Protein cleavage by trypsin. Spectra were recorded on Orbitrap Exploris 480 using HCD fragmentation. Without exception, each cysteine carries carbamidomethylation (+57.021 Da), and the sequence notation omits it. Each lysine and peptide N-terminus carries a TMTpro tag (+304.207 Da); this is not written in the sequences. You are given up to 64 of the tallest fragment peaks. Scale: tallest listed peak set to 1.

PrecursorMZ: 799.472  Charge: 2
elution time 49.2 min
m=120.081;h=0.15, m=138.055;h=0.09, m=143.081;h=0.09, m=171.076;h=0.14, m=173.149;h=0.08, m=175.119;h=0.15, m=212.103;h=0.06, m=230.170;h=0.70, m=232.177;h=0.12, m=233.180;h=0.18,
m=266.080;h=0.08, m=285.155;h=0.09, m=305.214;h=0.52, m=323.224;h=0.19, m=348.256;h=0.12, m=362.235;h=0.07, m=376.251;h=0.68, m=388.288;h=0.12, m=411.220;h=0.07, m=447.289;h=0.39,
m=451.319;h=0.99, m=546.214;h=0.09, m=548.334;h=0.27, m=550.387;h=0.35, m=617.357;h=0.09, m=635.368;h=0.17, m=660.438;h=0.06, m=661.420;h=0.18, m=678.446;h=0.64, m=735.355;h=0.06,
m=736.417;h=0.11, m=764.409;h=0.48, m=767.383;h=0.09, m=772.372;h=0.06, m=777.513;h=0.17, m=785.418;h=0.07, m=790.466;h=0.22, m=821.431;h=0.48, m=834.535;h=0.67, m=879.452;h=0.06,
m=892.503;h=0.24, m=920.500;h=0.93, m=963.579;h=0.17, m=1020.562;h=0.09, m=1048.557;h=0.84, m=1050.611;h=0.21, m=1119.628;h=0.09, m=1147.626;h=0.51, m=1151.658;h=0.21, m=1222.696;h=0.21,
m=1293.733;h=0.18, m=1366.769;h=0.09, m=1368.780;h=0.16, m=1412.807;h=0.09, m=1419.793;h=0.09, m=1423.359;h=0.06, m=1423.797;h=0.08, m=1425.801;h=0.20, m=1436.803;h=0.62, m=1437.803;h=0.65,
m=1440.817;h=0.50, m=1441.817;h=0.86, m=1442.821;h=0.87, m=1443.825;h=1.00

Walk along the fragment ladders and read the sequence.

Precursor at m/z 799.472 and 2+, hence neutral mass 1596.929 Da.

y series | from C-terminus | start H2O + H+ (19.018):
y1 451.319: +432.301 = K(+304.21)
y2 550.387: +99.068 = V
y3 678.446: +128.059 = Q
y4 777.513: +99.067 = V
y5 834.535: +57.022 = G
y6 963.579: +129.044 = E
y7 1050.611: +87.032 = S
y8 1151.658: +101.047 = T
y9 1222.696: +71.038 = A
From the end of the y ladder to the whole peptide (MH+): 375.24 = A with the terminal +304.21

b series, N-terminal end first, starting from the mass of a proton (1.007):
b1 376.251: +375.244 = A with the terminal +304.21
b2 447.289: +71.038 = A
b3 548.334: +101.045 = T
b4 635.368: +87.034 = S
b5 764.409: +129.041 = E
b6 821.431: +57.022 = G
b7 920.500: +99.069 = V
b8 1048.557: +128.057 = Q
b9 1147.626: +99.069 = V
Whole peptide (MH+, less water) minus the last b ion: 432.30 = K(+304.21)

The matching sequence is AATSEGVQVK, which has a calculated mass of 1596.933 Da.

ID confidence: 0.99
Assigned peaks:
- y1, 451.319
- b7, 920.500
- b8, 1048.557
- b1, 376.251
- y5, 834.535
- y3, 678.446
- cleaved tag, 305.214
- b9, 1147.626
- b6, 821.431
- b5, 764.409
- b2, 447.289
- y2, 550.387
- b3, 548.334
- a7, 892.503
- precursor-H2O^2, 790.466
- y7, 1050.611
- y9, 1222.696
- y8, 1151.658
- y3-NH3, 661.420
- y6, 963.579
- y4, 777.513
- b4, 635.368
- a1, 348.256
- a5, 736.417
- a9, 1119.628
- internal GVQ, 285.155
- a8, 1020.562
- b4-H2O, 617.357
- y3-H2O, 660.438